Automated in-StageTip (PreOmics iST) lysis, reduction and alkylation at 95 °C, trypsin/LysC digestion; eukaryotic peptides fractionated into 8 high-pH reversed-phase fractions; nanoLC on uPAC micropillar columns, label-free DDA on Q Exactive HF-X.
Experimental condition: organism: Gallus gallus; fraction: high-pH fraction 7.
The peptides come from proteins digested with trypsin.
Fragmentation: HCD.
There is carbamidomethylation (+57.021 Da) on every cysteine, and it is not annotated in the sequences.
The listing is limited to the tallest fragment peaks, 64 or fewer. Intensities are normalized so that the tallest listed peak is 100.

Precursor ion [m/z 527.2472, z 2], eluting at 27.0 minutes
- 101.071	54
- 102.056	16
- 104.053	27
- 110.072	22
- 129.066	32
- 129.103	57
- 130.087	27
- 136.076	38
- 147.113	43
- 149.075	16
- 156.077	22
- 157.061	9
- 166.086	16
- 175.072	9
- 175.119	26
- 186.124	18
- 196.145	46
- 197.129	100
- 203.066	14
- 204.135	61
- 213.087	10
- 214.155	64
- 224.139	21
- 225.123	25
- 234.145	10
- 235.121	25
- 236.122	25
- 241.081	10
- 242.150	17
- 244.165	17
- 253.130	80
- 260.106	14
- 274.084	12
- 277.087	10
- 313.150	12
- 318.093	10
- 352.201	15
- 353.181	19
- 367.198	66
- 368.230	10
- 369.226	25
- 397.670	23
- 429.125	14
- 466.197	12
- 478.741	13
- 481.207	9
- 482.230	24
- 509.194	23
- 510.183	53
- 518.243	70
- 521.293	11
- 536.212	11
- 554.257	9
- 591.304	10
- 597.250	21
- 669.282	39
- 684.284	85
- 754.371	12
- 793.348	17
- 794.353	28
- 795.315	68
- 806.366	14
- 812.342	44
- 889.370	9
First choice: QIQSDDYGK
How sure: very strong
Lower-ranked matches: -
Mods: none
Elemental formula: C44H68N12O18
Mass error: +2.3 ppm
Matched intensity: 54%
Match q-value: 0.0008
Observed mass: 1052.480 Da
Residues whose order the peaks leave open: Q1-I2
Interpreted peaks: 101.071 (a1), 129.103 (y1-H2O), 130.087 (y1-NH3), 136.076 (imm Y), 147.113 (y1), 175.072 (int(SD-CO)), 186.124 (y2-H2O), 203.066 (int(SD)), 204.135 (y2), 214.155 (a2), 224.139 (b2-H2O), 225.123 (b2-NH3), 242.150 (b2), 318.093 (int(SDD)), 352.201 (b3-H2O), 353.181 (b3-NH3), 367.198 (y3), 397.670 (y7-H2O++), 482.230 (y4), 518.243 (prec-H2O++), 554.257 (b5-H2O), 597.250 (y5), 669.282 (b6-H2O), 684.284 (y6), 795.315 (y7-NH3), 812.342 (y7), 889.370 (b8-H2O)